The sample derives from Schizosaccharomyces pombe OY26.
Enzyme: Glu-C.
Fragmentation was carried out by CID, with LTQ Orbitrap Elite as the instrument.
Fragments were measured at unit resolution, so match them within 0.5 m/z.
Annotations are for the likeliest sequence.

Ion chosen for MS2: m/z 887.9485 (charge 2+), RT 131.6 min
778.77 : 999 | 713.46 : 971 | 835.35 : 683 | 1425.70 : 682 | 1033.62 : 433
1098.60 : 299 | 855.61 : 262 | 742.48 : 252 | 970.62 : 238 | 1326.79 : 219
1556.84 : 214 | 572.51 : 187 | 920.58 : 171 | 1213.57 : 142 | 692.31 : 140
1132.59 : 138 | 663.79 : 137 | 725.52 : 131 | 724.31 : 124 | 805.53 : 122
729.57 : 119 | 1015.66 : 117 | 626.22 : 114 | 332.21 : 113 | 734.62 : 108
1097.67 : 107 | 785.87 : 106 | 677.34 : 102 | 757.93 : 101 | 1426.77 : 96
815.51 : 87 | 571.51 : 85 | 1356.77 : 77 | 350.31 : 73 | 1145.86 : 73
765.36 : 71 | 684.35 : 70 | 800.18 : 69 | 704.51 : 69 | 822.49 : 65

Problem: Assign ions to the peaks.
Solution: 1425.70: b15; 1033.62: y10; 1098.60: b12; 855.61: b9; 742.48: b8; 970.62: b10; 1326.79: b14; 1556.84: b16; 572.51: b6; 920.58: y9; 1213.57: b13; 1132.59: y11; 725.52: b8-NH3; 805.53: y8; 1015.66: y10-H2O; 332.21: y3-H2O; 677.34: y6; 1426.77: b15 13C; 1356.77: y14-H2O; 350.31: y3

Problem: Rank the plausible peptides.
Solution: VSDVGNAVLDGADLVMLS
Assignment confidence: firm

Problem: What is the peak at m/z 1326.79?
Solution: That peak, m/z 1326.79, is b14: the first 14 residues (VSDVGNAVLDGADL), charge 1+.